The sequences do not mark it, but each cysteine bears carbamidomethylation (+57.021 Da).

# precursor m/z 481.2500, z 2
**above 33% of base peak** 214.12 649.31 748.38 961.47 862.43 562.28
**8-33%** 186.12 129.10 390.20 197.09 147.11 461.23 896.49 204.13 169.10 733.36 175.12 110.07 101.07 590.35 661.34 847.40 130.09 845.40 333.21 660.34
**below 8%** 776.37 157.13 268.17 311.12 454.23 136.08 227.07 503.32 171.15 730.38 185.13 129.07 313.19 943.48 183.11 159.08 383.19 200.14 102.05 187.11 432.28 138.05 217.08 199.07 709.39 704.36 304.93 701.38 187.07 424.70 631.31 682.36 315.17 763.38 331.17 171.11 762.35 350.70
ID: VNVSTAGEGK (high)
Calculated mass: 960.4876 Da
Matched intensity: 65%
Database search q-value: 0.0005
Precursor neutral mass: 960.485 Da
Residues whose order the peaks leave open: G7-E8
Labelled peaks: 101.07 [internal-AG-CO], 102.05 [imm E], 129.07 [internal-AG], 129.10 [y1-H2O], 130.09 [y1-NH3], 147.11 [y1], 159.08 [internal-GE-CO], 186.12 [a2], 187.07 [internal-GE], 187.11 [y2-NH3], 197.09 [b2-NH3], 204.13 [y2], 214.12 [b2], 313.19 [b3], 315.17 [y3-H2O], 383.19 [b4-NH3], 390.20 [y4], 461.23 [y5], 562.28 [y6], 631.31 [y7-H2O], 649.31 [y7], 730.38 [y8-H2O], 748.38 [y8], 845.40 [y9-NH3], 862.43 [y9]

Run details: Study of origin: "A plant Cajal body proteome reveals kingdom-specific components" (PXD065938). Origin (species): Nicotiana benthamiana. Sample details: material: leaf nuclear fractions and isolated Cajal bodies; extract: fluorescence-activated sorted nuclei and particles, crosslink reversed; method: label-free, Orbitrap Exploris 480, top20 HCD; pooled peak list. Peptides were produced with trypsin as the protease. Charge deconvolution was applied to those fragments whose charge was readable.